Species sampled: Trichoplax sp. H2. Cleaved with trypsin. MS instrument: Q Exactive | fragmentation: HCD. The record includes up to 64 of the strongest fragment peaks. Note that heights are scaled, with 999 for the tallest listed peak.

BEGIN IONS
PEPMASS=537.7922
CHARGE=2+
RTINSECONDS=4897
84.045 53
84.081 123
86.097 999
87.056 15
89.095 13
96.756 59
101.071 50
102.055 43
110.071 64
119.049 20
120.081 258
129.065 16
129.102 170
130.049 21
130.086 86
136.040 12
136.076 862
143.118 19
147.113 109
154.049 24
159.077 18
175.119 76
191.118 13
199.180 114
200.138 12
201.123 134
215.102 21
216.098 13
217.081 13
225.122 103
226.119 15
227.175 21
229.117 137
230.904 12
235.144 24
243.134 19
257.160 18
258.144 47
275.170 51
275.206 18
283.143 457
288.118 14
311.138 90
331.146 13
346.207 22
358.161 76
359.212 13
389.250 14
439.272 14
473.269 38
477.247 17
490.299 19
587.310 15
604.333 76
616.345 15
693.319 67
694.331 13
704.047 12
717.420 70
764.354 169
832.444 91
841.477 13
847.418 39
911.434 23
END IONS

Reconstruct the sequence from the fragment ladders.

Precursor m/z = 537.7922, charge = 2+, neutral mass = 1073.570 Da.

The y series is read from the C-terminus and starts from water plus a proton (19.018):
y1 147.113: +128.095 = K
y2 275.206: +128.093 = K
y3 389.250: +114.044 = N
y4 490.299: +101.049 = T
y5 604.333: +114.034 = N
y6 717.420: +113.087 = L/I
y7 832.444: +115.024 = D
Subtracting the last y ion from MH+: 242.13 = a gap that fits E + L/I, or K + N (order open)

b ladder, read from the N-terminal end, beginning with a proton (1.007):
b1 130.049: +129.042 = possibly E
b2 243.134: +113.085 = L/I
b3 358.161: +115.027 = D

What the steps support is <129.042>LDLNTNKK; they leave the rest open. Any L could be I.

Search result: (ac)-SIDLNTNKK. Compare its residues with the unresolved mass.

- (ac)-S: calculated 129.043, observed 129.042
Its calculated mass is 1073.572 Da, and the precursor gives 1073.570.

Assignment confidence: confident, 99%
Peaks accounted for:
147.11,y1
275.21,y2
389.25,y3
490.30,y4
604.33,y5
717.42,y6
359.21,y6(2+)
832.44,y7
473.27,y8(2+)
130.05,b1
243.13,b2
358.16,b3
129.10,y1-18
130.09,y1-17
587.31,y5-17
225.12,b2-18
911.43,b8-17
102.06,a1
84.08,imm K-17
86.10,imm L/I
87.06,imm N
Probable co-eluting peptide: YFASEMAQK [z=2] - y2 275.17, b2 311.14, y3 346.21, y4 477.25, y6 693.32, y7 764.35